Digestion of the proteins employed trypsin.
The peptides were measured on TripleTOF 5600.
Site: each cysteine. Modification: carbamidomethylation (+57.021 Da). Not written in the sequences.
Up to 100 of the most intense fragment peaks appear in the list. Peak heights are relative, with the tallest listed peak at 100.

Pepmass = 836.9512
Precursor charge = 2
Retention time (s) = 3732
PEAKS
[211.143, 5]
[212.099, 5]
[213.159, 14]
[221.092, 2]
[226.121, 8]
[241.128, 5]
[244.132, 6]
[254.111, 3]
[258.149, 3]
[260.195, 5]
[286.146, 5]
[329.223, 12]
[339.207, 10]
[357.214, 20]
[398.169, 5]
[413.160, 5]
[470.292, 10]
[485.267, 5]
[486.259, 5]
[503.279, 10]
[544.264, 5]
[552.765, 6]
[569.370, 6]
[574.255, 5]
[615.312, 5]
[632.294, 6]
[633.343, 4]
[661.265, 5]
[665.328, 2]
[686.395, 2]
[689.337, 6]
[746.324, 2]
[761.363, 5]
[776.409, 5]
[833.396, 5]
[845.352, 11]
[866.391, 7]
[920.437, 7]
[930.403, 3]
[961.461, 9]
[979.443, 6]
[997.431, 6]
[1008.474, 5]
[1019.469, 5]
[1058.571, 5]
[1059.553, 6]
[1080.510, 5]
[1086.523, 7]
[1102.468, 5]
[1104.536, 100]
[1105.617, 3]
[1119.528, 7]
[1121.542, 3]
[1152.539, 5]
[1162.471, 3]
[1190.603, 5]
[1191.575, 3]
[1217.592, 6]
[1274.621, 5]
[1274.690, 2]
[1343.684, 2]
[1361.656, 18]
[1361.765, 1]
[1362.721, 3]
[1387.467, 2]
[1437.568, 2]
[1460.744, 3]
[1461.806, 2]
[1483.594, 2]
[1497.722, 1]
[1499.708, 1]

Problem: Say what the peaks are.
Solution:
y2+	260.195
y4+	503.279
y7+	833.396
y8+	920.437
y10+	1104.536
y10++	552.765
y11+	1217.592
y12+	1274.621
y13+	1361.656
y14+	1460.744
b2+	213.159
b6+	569.370
y3-H2O+	357.214
y4-H2O+	485.267
y4-NH3+	486.259
y10-H2O+	1086.523
y10-NH3++	544.264
int. LP	211.143

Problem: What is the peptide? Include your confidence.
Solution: VIVSGLPSSGSWQDLK
Confidence: 0.99
Alternatives: nothing close

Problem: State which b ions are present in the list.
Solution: b2 and b6.

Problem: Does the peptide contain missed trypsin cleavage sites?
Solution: Count: 0.

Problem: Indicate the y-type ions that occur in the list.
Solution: y2, y4, y7, y8, y10, y11, y12, y13 and y14.